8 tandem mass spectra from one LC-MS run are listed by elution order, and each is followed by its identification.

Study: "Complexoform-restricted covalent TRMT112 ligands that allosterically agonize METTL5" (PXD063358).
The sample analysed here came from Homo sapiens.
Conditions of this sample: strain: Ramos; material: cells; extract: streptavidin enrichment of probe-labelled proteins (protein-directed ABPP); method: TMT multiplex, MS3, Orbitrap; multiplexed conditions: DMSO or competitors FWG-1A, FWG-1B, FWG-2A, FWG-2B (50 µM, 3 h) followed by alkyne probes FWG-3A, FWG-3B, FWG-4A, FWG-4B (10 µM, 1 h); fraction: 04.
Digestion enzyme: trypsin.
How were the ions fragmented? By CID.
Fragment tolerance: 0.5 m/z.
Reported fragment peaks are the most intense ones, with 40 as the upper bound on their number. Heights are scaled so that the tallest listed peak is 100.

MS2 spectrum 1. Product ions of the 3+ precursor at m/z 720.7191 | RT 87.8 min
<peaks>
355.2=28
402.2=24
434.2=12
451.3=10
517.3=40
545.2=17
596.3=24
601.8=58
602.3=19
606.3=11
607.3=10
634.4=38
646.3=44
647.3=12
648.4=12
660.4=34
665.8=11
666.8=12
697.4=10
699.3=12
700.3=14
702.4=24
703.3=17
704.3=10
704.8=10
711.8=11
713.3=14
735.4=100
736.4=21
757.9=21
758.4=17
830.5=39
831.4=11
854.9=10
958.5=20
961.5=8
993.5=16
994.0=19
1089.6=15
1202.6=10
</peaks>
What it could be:
* [TMTpro]-ETVTPEQLQIAEDNLR: 0.99
Interpreted peaks:
<peaks>
355.2=28 [?]
402.2=24 [y3]
434.2=12 [b1]
451.3=10 [?]
517.3=40 [y4]
545.2=17 [?]
596.3=24 [?]
601.8=58 [b8^2]
602.3=19 [?]
606.3=11 [a3]
607.3=10 [?]
634.4=38 [b3]
646.3=44 [y5]
647.3=12 [y5 iso1]
648.4=12 [?]
660.4=34 [?]
665.8=11 [b9^2]
666.8=12 [?]
697.4=10 [?]
699.3=12 [y6-18]
700.3=14 [y6-17]
702.4=24 [?]
703.3=17 [?]
704.3=10 [?]
704.8=10 [?]
711.8=11 [?]
713.3=14 [y12^2]
735.4=100 [b4]
736.4=21 [b4 iso1]
757.9=21 [b11^2]
758.4=17 [?]
830.5=39 [y7]
831.4=11 [y7 iso1]
854.9=10 [?]
958.5=20 [y8]
961.5=8 [b6]
993.5=16 [b15^2]
994.0=19 [?]
1089.6=15 [b7]
1202.6=10 [b8]
</peaks>

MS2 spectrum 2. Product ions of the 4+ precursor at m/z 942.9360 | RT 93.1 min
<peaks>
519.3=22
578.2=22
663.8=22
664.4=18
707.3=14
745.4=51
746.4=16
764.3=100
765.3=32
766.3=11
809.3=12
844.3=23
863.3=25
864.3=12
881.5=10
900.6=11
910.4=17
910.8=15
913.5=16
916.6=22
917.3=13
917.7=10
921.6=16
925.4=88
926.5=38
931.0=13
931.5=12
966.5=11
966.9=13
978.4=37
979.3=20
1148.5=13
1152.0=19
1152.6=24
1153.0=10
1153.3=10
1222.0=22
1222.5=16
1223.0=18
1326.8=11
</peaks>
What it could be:
* [TMTpro]-TLPEPVGTQVSM[Oxidation]EEIQNESAC[Carbamidomethyl]GLDVGEC[Carbamidomethyl]ENR: 0.90
Interpreted peaks:
<peaks>
519.3=22 [b2]
578.2=22 [y4]
663.8=22 [?]
664.4=18 [?]
707.3=14 [y5]
745.4=51 [b4]
746.4=16 [b4 iso1]
764.3=100 [y6]
765.3=32 [y6 iso1]
766.3=11 [?]
809.3=12 [?]
844.3=23 [?]
863.3=25 [y7]
864.3=12 [y7 iso1]
881.5=10 [?]
900.6=11 [?]
910.4=17 [?]
910.8=15 [?]
913.5=16 [a6]
916.6=22 [?]
917.3=13 [?]
917.7=10 [?]
921.6=16 [?]
925.4=88 [?]
926.5=38 [?]
931.0=13 [?]
931.5=12 [?]
966.5=11 [b15^2]
966.9=13 [?]
978.4=37 [y8]
979.3=20 [y8 iso1]
1148.5=13 [y10]
1152.0=19 [?]
1152.6=24 [b18^2]
1153.0=10 [?]
1153.3=10 [?]
1222.0=22 [y21^2]
1222.5=16 [?]
1223.0=18 [?]
1326.8=11 [b10]
</peaks>

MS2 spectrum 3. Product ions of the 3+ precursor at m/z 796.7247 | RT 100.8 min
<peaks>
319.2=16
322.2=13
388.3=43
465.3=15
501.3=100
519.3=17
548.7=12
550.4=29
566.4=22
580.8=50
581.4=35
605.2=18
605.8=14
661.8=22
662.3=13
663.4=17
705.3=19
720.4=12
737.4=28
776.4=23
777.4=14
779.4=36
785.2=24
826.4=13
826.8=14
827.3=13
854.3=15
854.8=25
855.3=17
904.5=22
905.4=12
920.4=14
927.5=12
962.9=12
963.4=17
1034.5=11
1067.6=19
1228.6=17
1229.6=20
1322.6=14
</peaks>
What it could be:
* [TMTpro]-EAEAAQGQAGDETYLDIFR: 0.99
Interpreted peaks:
<peaks>
319.2=16 [?]
322.2=13 [y2]
388.3=43 [?]
465.3=15 [?]
501.3=100 [?]
519.3=17 [?]
548.7=12 [?]
550.4=29 [y4]
566.4=22 [?]
580.8=50 [b9^2]
581.4=35 [?]
605.2=18 [?]
605.8=14 [y10-18^2]
661.8=22 [?]
662.3=13 [?]
663.4=17 [y5]
705.3=19 [b4]
720.4=12 [?]
737.4=28 [?]
776.4=23 [b5]
777.4=14 [b5 iso1]
779.4=36 [?]
785.2=24 [?]
826.4=13 [y6]
826.8=14 [?]
827.3=13 [?]
854.3=15 [?]
854.8=25 [?]
855.3=17 [?]
904.5=22 [b6]
905.4=12 [b6 iso1]
920.4=14 [b15^2]
927.5=12 [y7]
962.9=12 [?]
963.4=17 [?]
1034.5=11 [b17^2]
1067.6=19 [?]
1228.6=17 [y10]
1229.6=20 [?]
1322.6=14 [?]
</peaks>

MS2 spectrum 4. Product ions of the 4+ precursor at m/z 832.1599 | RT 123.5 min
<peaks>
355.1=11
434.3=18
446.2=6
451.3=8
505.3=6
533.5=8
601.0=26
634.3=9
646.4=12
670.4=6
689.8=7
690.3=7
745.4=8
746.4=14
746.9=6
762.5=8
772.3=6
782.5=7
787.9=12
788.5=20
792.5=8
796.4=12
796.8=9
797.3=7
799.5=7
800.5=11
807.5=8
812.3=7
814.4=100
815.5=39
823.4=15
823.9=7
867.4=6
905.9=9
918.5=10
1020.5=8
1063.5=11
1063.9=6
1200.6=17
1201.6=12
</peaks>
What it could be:
* [TMTpro]-SLEQEDQEDITAFDLSPDNEVLVTASR: 0.90
Interpreted peaks:
<peaks>
355.1=11 [?]
434.3=18 [y4]
446.2=6 [b5^2]
451.3=8 [?]
505.3=6 [b2]
533.5=8 [?]
601.0=26 [y11^2]
634.3=9 [b3]
646.4=12 [y6]
670.4=6 [?]
689.8=7 [b9^2]
690.3=7 [?]
745.4=8 [y7]
746.4=14 [b10^2]
746.9=6 [?]
762.5=8 [b4]
772.3=6 [?]
782.5=7 [?]
787.9=12 [?]
788.5=20 [?]
792.5=8 [?]
796.4=12 [?]
796.8=9 [b11^2]
797.3=7 [?]
799.5=7 [?]
800.5=11 [?]
807.5=8 [?]
812.3=7 [?]
814.4=100 [?]
815.5=39 [?]
823.4=15 [?]
823.9=7 [?]
867.4=6 [y16^2]
905.9=9 [b13^2]
918.5=10 [?]
1020.5=8 [b15^2]
1063.5=11 [b16^2]
1063.9=6 [?]
1200.6=17 [y11]
1201.6=12 [y11 iso1]
</peaks>

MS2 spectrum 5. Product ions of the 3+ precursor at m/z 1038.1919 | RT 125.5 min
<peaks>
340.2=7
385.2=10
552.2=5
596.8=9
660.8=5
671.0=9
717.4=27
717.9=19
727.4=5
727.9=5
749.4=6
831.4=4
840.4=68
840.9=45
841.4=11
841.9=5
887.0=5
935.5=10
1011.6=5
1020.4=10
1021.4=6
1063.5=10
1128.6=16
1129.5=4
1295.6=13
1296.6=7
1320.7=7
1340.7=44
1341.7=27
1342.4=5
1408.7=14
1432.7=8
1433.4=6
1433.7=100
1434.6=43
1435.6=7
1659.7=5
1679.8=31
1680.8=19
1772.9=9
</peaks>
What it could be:
* [TMTpro]-VTEDGEQEQIPELPDPSLEM[Oxidation]GILPR: 0.90
Interpreted peaks:
<peaks>
340.2=7 [?]
385.2=10 [y3]
552.2=5 [?]
596.8=9 [b8^2]
660.8=5 [b9^2]
671.0=9 [y12^2]
717.4=27 [b10^2]
717.9=19 [?]
727.4=5 [?]
727.9=5 [y13^2]
749.4=6 [b4]
831.4=4 [y7]
840.4=68 [y15^2]
840.9=45 [?]
841.4=11 [?]
841.9=5 [?]
887.0=5 [b13^2]
935.5=10 [b6]
1011.6=5 [?]
1020.4=10 [?]
1021.4=6 [?]
1063.5=10 [b7]
1128.6=16 [y10]
1129.5=4 [y10 iso1]
1295.6=13 [y23-18^2]
1296.6=7 [?]
1320.7=7 [b9]
1340.7=44 [y12]
1341.7=27 [y12 iso1]
1342.4=5 [?]
1408.7=14 [?]
1432.7=8 [?]
1433.4=6 [?]
1433.7=100 [b10]
1434.6=43 [b10 iso1]
1435.6=7 [?]
1659.7=5 [b12]
1679.8=31 [y15]
1680.8=19 [y15 iso1]
1772.9=9 [b13]
</peaks>

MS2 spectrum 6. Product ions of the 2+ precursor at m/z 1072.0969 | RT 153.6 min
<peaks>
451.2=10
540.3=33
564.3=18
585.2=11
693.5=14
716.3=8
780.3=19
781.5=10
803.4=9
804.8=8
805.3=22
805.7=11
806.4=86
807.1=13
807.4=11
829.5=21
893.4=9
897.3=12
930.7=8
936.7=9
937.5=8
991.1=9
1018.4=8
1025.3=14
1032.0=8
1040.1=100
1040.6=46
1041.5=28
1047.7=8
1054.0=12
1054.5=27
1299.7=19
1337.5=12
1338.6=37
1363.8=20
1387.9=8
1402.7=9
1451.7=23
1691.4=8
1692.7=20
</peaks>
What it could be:
* [TMTpro]-TFNLPLLM[Oxidation]LGGGGYTIR: 0.90
Interpreted peaks:
<peaks>
451.2=10 [?]
540.3=33 [?]
564.3=18 [?]
585.2=11 [?]
693.5=14 [?]
716.3=8 [?]
780.3=19 [y8 or b4]
781.5=10 [?]
803.4=9 [?]
804.8=8 [?]
805.3=22 [?]
805.7=11 [?]
806.4=86 [?]
807.1=13 [?]
807.4=11 [?]
829.5=21 [?]
893.4=9 [y9]
897.3=12 [?]
930.7=8 [?]
936.7=9 [?]
937.5=8 [?]
991.1=9 [?]
1018.4=8 [?]
1025.3=14 [?]
1032.0=8 [?]
1040.1=100 [?]
1040.6=46 [y10]
1041.5=28 [y10 iso1]
1047.7=8 [?]
1054.0=12 [?]
1054.5=27 [?]
1299.7=19 [?]
1337.5=12 [?]
1338.6=37 [?]
1363.8=20 [y13 or b9]
1387.9=8 [?]
1402.7=9 [b10-18]
1451.7=23 [?]
1691.4=8 [?]
1692.7=20 [?]
</peaks>

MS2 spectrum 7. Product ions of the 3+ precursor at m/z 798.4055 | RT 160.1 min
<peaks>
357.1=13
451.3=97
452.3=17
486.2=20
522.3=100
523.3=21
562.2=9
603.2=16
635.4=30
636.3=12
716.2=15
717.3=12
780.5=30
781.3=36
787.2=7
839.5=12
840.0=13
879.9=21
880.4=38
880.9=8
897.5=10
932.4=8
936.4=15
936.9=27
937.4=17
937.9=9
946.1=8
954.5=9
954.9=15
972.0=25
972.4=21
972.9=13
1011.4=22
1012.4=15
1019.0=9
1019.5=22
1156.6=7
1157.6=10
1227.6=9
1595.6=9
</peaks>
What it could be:
* [Acetyl]-ANEEDDPVVQEIDVYLAK[TMTpro]: 0.99
Interpreted peaks:
<peaks>
357.1=13 [b3]
451.3=97 [y1]
452.3=17 [y1 iso1]
486.2=20 [b4]
522.3=100 [y2]
523.3=21 [y2 iso1]
562.2=9 [?]
603.2=16 [?]
635.4=30 [y3]
636.3=12 [y3 iso1]
716.2=15 [b6]
717.3=12 [?]
780.5=30 [y4-18]
781.3=36 [?]
787.2=7 [?]
839.5=12 [?]
840.0=13 [y12^2]
879.9=21 [b15^2]
880.4=38 [?]
880.9=8 [?]
897.5=10 [y5 or y13^2]
932.4=8 [?]
936.4=15 [?]
936.9=27 [b16^2]
937.4=17 [?]
937.9=9 [?]
946.1=8 [?]
954.5=9 [?]
954.9=15 [y14^2]
972.0=25 [b17^2]
972.4=21 [?]
972.9=13 [?]
1011.4=22 [b9]
1012.4=15 [b9 iso1]
1019.0=9 [?]
1019.5=22 [y15^2]
1156.6=7 [?]
1157.6=10 [?]
1227.6=9 [?]
1595.6=9 [b14]
</peaks>

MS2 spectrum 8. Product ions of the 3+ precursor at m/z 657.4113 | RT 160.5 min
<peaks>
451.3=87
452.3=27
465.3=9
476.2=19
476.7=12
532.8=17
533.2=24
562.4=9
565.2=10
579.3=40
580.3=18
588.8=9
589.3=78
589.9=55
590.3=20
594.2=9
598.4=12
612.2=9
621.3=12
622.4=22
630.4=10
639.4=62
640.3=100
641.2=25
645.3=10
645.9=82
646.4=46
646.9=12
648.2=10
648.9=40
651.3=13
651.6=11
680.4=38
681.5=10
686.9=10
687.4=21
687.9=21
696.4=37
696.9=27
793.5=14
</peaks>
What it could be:
* [TMTpro]-TLTM[Oxidation]IALILTQK[TMTpro]: 0.90
Interpreted peaks:
<peaks>
451.3=87 [y1]
452.3=27 [y1 iso1]
465.3=9 [?]
476.2=19 [b6^2]
476.7=12 [?]
532.8=17 [b7^2]
533.2=24 [?]
562.4=9 [?]
565.2=10 [?]
579.3=40 [y2]
580.3=18 [y2 iso1]
588.8=9 [?]
589.3=78 [b8^2]
589.9=55 [?]
590.3=20 [?]
594.2=9 [?]
598.4=12 [?]
612.2=9 [?]
621.3=12 [?]
622.4=22 [?]
630.4=10 [?]
639.4=62 [?]
640.3=100 [?]
641.2=25 [?]
645.3=10 [?]
645.9=82 [b9^2]
646.4=46 [?]
646.9=12 [?]
648.2=10 [?]
648.9=40 [?]
651.3=13 [?]
651.6=11 [p-18^3]
680.4=38 [y3]
681.5=10 [y3 iso1]
686.9=10 [?]
687.4=21 [?]
687.9=21 [?]
696.4=37 [b10^2]
696.9=27 [?]
793.5=14 [y4]
</peaks>